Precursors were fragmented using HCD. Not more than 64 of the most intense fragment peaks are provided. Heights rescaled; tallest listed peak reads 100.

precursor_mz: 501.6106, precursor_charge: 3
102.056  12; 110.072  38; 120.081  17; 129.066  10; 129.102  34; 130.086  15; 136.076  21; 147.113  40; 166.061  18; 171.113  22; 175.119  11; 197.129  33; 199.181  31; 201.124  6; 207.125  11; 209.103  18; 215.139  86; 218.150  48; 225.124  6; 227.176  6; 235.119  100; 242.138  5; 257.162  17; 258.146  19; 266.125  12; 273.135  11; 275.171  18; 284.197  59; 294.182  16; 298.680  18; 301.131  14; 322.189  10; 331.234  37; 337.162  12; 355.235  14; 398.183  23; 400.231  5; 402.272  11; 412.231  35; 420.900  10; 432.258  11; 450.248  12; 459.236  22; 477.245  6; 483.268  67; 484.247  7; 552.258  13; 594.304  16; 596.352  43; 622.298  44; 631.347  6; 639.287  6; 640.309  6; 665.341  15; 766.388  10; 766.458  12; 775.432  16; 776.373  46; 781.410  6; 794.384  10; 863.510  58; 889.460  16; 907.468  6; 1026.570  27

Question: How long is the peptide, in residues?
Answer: 13 residues.

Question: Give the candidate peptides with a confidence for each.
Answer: ELPHYPGLLAHQK (0.99)

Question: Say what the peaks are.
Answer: int. PH 235.119, a2 215.139, y4 483.268, int. GLL 284.197, y8 863.510, b7-H2O 776.373, b5-H2O 622.298, y5 596.352, y1 147.113, imm(H) 110.072, y3 412.231, y1-H2O 129.102, int. LL-CO 199.181, y9 1026.570, int. PHY 398.183, int. GL 171.113, b4-H2O 459.236, imm(Y) 136.076, y2-NH3 258.146, y2 275.171, int. AH 209.103, y5++ 298.680, y2-H2O 257.162, b8-H2O 889.460, int. PHYPGL 665.341, y1-NH3 130.086, int. HY 301.131, int. GLLA 355.235, int. PHYPG 552.258, int. HQ 266.125, y7 766.458, a1 102.056, int. AHQ 337.162, int. LAHQ 450.248, int. PH-CO 207.125, int. HY-CO 273.135, y8++ 432.258, y11+++ 420.900, a7 766.388, b7 794.384, int. LAH 322.189, b5 640.309, b2-H2O 225.124, b8 907.468, int. LL 227.176, b4 477.245, y4++ 242.138